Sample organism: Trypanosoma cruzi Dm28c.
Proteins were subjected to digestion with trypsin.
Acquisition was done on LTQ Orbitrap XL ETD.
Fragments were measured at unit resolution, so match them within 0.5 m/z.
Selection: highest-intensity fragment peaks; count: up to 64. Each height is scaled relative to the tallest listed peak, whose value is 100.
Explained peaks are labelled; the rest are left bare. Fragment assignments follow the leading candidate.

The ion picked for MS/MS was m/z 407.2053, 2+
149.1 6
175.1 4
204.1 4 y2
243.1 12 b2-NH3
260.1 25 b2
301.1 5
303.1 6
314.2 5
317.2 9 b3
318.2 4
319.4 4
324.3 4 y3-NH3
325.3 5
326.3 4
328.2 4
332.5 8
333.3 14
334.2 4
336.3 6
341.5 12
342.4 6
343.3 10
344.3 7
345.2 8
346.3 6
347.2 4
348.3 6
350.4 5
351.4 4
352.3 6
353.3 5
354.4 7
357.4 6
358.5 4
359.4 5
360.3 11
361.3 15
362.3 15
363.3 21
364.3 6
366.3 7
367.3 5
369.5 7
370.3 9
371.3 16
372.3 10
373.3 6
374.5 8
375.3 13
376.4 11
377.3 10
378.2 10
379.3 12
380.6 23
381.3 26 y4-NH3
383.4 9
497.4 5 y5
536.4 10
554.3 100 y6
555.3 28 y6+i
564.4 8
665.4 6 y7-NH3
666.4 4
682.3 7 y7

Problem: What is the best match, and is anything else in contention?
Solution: MQGVGHGK (0.99)

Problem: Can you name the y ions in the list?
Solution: y2, y5, y6 and y7.